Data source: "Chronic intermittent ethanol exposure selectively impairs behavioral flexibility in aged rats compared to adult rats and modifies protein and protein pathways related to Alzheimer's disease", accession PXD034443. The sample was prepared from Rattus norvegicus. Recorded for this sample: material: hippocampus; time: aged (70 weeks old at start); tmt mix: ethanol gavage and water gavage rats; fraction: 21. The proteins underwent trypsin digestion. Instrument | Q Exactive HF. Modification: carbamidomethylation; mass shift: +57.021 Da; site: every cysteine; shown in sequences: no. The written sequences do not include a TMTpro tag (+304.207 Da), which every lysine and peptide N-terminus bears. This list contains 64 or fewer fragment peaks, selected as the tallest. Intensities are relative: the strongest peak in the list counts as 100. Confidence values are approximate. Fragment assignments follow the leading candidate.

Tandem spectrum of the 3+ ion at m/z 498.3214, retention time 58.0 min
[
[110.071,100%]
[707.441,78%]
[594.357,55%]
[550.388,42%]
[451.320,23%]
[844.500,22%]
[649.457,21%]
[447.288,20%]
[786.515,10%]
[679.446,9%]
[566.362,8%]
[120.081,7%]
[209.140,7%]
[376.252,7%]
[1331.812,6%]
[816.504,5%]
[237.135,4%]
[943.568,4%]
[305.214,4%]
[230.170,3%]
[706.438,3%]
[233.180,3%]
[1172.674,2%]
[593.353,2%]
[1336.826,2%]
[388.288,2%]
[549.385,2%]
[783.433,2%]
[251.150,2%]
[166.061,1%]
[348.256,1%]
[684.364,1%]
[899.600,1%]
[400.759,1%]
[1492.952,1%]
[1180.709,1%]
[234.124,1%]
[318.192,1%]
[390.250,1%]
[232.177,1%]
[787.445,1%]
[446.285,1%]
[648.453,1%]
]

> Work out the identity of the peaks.
110.071: imm(H)
707.441: b4
594.357: b3
550.388: y2
451.320: y1
844.500: b5
649.457: y3
447.288: b2
786.515: y4
679.446: a4
566.362: a3
120.081: imm(F)
209.140: int. HV-CO
376.252: b1
816.504: a5
237.135: int. HV
943.568: b6
305.214: whole tag
251.150: int. LH
348.256: a1
899.600: y5
1492.952: prec

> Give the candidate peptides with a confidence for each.
AAFLHVVK
Reliability: near certain, 99%

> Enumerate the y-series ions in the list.
y1, y2, y3, y4 and y5.

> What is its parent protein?
Calmodulin-regulated spectrin-associated protein 1 (Camsap1, D3Z8E6), residues 930 to 937; number of other genes with the same peptide: 1.

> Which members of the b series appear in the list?
b1, b2, b3, b4, b5 and b6.